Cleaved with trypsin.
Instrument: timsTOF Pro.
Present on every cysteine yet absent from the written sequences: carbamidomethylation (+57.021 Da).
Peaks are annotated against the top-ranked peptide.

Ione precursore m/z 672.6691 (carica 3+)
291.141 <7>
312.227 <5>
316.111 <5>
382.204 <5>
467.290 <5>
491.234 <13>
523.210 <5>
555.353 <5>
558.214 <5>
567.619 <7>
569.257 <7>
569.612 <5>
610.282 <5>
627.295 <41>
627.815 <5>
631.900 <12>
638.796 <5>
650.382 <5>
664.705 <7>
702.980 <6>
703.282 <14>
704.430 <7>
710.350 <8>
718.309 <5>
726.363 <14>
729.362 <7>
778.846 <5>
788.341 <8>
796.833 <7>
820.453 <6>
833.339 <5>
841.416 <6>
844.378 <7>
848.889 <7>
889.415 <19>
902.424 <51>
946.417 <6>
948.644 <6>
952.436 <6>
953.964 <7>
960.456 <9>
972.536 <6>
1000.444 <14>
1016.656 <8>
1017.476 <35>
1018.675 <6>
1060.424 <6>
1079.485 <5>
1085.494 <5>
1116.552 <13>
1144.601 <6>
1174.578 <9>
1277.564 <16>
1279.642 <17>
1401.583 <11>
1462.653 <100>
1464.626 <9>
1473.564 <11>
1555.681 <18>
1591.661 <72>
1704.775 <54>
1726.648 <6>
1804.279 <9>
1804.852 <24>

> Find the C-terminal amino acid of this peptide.
Arginine, i.e. R.

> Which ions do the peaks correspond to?
b3 312.227, internal-EGE 316.111, y5 627.295, y11^2 638.796, y6 726.363, y15-NH3^2 844.378, y7 889.415, y16^2 902.424, y8 960.456, y9 1017.476, y10 1116.552, y13 1462.653, y15 1704.775

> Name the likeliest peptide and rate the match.
IVVLEGECVGAYVHSNNR (very high, 99%)

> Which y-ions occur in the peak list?
y5, y6, y7, y8, y9, y10, y11, y13, y15 and y16.